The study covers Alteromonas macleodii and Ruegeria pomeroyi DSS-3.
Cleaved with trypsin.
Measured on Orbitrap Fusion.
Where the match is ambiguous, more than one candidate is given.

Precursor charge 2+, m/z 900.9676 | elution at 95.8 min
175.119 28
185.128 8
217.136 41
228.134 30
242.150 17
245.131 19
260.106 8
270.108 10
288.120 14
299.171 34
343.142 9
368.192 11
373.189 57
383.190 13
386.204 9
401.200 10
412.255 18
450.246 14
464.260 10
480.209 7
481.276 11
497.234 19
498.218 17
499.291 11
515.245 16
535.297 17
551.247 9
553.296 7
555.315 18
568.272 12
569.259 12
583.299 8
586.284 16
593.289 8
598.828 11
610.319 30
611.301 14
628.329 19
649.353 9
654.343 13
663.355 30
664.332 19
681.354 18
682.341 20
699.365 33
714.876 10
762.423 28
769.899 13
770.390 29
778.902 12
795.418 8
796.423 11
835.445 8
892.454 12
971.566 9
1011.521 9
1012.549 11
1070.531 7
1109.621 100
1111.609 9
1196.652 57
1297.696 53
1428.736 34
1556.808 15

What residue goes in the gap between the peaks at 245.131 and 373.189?
A gap of 128.058 fits glutamine (Q), residue mass 128.059.

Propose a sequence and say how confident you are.
MLQMTSPLHVQAAAFR (very strong, 99%)

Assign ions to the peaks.
y1 = 175.119; a2 = 217.136; int. VQ = 228.134; int. LQ = 242.150; b2 = 245.131; int. QM = 260.106; int. VQA = 299.171; b3 = 373.189; y8²⁺ = 450.246; y4 = 464.260; y5 = 535.297; y10²⁺ = 555.315; y11²⁺ = 598.828; y12²⁺ = 649.353; y6 = 663.355; y13²⁺ = 714.876; y7 = 762.423; y14-H2O²⁺ = 769.899; y14-NH3²⁺ = 770.390; y14²⁺ = 778.902; y15²⁺ = 835.445; precursor-NH3²⁺ = 892.454; y10 = 1109.621; y11 = 1196.652; y12 = 1297.696; y13 = 1428.736; y14 = 1556.808

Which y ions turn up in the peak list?
y1, y4, y5, y6, y7, y8, y10, y11, y12, y13, y14 and y15.

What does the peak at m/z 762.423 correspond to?
m/z 762.423 corresponds to y7, i.e. the last 7 residues (VQAAAFR), charge 1+.

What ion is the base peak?
That peak, m/z 1109.621, is y10: the last 10 residues (PLHVQAAAFR), charge 1+.